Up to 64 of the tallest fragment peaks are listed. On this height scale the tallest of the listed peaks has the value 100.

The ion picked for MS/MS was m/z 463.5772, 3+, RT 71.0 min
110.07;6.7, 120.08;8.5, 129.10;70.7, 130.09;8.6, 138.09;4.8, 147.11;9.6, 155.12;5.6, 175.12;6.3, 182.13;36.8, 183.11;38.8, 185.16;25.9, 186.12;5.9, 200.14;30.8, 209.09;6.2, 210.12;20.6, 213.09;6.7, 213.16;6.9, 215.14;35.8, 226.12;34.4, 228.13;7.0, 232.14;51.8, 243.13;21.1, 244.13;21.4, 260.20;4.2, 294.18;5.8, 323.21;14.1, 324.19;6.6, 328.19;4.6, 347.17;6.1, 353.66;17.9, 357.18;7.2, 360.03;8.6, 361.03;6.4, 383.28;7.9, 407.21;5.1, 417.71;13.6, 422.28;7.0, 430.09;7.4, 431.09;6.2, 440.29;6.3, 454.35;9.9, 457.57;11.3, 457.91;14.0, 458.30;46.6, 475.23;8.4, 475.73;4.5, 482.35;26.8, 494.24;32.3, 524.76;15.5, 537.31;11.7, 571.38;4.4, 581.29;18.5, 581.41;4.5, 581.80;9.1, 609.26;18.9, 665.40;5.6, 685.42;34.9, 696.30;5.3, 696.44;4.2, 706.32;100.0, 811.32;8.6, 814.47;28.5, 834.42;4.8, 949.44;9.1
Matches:
* QVLVDKPDFN(deam)GR, probability 99%
Monoisotopic mass: 1387.7096 Da | Precursor mass error: +0.1 ppm | Bond coverage: 10 of 11 | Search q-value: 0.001 | Species: Helicobacter pylori | Observed mass: 1387.710 Da
Annotated peaks:
175.12 → y(1)
232.14 → y(2)
347.17 → y(3)
494.24 → y(4)
609.26 → y(5)
706.32 → y(6)
353.66 → y(6)^2
417.71 → y(7)^2
949.44 → y(8)
524.76 → y(9)^2
228.13 → b(2)
440.29 → b(4)
210.12 → b(2)-18
323.21 → b(3)-18
422.28 → b(4)-18
537.31 → b(5)-18
665.40 → b(6)-18
200.14 → a(2)
457.57 → prec-18^3
185.16 → internal VL-28
213.09 → internal PD
213.16 → internal VL
244.13 → internal DK
328.19 → internal LVD
120.08 → imm F
457.91 → prec-18^3 13C

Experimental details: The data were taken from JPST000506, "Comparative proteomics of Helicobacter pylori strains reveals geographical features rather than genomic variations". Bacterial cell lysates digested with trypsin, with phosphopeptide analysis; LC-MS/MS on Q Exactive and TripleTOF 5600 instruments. Sample details: organism: Helicobacter pylori. The digesting enzyme was trypsin.